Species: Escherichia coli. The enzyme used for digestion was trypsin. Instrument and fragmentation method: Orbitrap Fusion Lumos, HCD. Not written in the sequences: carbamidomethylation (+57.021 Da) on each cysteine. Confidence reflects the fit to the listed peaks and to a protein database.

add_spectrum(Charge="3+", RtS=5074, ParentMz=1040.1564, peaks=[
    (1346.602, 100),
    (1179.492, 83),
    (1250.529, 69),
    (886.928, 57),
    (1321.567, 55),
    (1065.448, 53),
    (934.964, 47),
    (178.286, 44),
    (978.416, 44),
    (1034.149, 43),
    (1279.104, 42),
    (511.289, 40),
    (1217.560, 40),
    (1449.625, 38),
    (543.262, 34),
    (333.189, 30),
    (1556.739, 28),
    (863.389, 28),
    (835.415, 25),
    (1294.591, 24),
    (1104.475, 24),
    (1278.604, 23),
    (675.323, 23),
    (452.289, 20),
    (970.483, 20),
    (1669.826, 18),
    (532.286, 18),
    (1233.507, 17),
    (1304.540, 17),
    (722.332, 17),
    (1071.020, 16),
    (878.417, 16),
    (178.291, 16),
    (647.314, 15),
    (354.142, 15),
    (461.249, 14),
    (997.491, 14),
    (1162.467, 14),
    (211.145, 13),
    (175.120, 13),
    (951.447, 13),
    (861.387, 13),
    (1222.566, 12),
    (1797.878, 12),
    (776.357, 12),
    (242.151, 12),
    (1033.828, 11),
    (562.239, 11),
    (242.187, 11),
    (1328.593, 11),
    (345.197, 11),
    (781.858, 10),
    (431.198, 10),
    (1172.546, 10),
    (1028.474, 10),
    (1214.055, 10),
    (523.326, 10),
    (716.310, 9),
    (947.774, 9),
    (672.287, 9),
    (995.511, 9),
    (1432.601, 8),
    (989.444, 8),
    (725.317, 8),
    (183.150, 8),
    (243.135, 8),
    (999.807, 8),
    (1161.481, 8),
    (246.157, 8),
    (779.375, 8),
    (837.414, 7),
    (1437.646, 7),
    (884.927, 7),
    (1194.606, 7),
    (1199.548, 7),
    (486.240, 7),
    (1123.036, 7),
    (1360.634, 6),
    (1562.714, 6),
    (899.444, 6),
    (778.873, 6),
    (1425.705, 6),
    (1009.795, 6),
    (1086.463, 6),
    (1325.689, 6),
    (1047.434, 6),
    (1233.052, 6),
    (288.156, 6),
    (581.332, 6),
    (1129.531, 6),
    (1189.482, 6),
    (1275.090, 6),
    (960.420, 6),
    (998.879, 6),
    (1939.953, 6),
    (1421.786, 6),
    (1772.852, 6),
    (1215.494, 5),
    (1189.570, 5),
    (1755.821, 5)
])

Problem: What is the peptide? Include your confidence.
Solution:
* MLGEMIGEQDIEPLLQAANSDSEDAQSAR (confidence 0.99)

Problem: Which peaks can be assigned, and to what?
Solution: [(175.12, "y_1"), (183.15, "internal PL-CO"), (211.15, "internal PL"), (242.15, "internal LQ"), (243.14, "internal IE"), (246.16, "y_2"), (333.19, "y_3"), (431.20, "b_4"), (452.29, "internal PLLQ"), (461.25, "y_4"), (523.33, "internal PLLQA"), (532.29, "y_5"), (562.24, "b_5"), (647.31, "y_6"), (675.32, "b_6"), (716.31, "y_14-H2O++"), (725.32, "y_14++"), (776.36, "y_7"), (781.86, "y_15++"), (861.39, "b_8"), (863.39, "y_8"), (878.42, "y_17-NH3++"), (886.93, "y_17++"), (951.45, "y_18++"), (978.42, "y_9"), (989.44, "b_9"), (1034.15, "prec-H2O+++"), (1047.43, "y_10-H2O"), (1065.45, "y_10"), (1086.46, "b_10-H2O"), (1104.48, "b_10"), (1129.53, "y_21++"), (1161.48, "y_11-H2O"), (1162.47, "y_11-NH3"), (1179.49, "y_11"), (1189.57, "a_11"), (1199.55, "b_11-H2O"), (1214.06, "y_23-NH3++"), (1217.56, "b_11"), (1222.57, "y_23++"), (1233.51, "y_12-NH3"), (1250.53, "y_12"), (1279.10, "y_24++"), (1304.54, "y_13-NH3"), (1321.57, "y_13"), (1328.59, "b_12-H2O"), (1346.60, "b_12"), (1432.60, "y_14-NH3"), (1449.63, "y_14"), (1556.74, "b_14"), (1562.71, "y_15"), (1669.83, "b_15"), (1755.82, "y_17-NH3"), (1772.85, "y_17"), (1797.88, "b_16"), (1939.95, "b_18")]

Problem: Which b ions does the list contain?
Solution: b4, b5, b6, b8, b9, b10, b11, b12, b14, b15, b16 and b18.

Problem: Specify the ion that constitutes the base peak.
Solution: At m/z 1346.602: b_12, corresponding to the first 12 residues (MLGEMIGEQDIE), charge 1+.